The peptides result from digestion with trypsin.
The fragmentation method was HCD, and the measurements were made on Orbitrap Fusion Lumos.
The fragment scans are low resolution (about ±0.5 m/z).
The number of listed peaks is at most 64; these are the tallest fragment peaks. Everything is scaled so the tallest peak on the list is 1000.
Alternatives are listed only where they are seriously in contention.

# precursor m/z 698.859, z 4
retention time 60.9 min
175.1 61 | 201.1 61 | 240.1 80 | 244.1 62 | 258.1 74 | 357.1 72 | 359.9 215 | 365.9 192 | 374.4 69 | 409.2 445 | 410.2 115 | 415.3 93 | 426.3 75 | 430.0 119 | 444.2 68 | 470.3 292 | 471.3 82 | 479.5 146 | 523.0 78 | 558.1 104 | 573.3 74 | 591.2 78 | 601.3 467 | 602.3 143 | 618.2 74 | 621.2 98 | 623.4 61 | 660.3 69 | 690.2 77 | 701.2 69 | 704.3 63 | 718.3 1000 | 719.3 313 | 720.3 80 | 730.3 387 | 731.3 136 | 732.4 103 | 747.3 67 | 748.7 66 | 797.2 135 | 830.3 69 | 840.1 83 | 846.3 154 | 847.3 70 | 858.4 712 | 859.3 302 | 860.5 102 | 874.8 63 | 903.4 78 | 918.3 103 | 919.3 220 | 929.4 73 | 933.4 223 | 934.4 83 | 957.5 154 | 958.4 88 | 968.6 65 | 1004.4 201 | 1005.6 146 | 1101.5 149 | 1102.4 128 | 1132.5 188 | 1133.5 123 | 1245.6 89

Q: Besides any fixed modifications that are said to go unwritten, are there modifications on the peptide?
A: The answer is no.

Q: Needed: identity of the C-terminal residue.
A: Arginine (R)

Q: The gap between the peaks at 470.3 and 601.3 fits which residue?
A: Peak-to-peak difference 131.0; matches methionine (M), residue mass 131.0.

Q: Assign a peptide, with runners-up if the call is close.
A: RLSLMEQVSGVEAFLQASQPPDPHR
Assignment confidence: very strong, 99%

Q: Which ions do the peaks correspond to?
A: {"y1 +R": 175.1, "y3 +PH": 409.2, "y5 +PD": 621.2, "y6 +P": 718.3, "y7 +Q": 846.3, "y8 +S": 933.4, "y9 +A": 1004.4, "y10 +Q": 1132.5, "y11 +L": 1245.6, "y11++": 623.4, "y14++ +EAF": 797.2, "y16++ +GV": 874.8, "y17++ +S": 918.3, "b3 +RLS": 357.1, "b4 +L": 470.3, "b5 +M": 601.3, "b6 +E": 730.3, "b6++": 365.9, "b7 +Q": 858.4, "b7++": 430.0, "b8 +V": 957.5, "b8++": 479.5, "b10 +SG": 1101.5, "a5": 573.3, "a7": 830.3, "a8": 929.4, "y3 M+1": 410.2, "b4 M+1": 471.3, "b5 M+1": 602.3, "y6 M+1": 719.3, "b6 M+1": 731.3, "y7 M+1": 847.3, "b7 M+1": 859.3, "y8 M+1": 934.4, "b8 M+1": 958.4, "y9 M+1": 1005.6, "b10 M+1": 1102.4, "y10 M+1": 1133.5}

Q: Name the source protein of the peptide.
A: Insulin receptor substrate 2 (IRS2, Q9Y4H2, Homo sapiens), residues 1107 to 1131.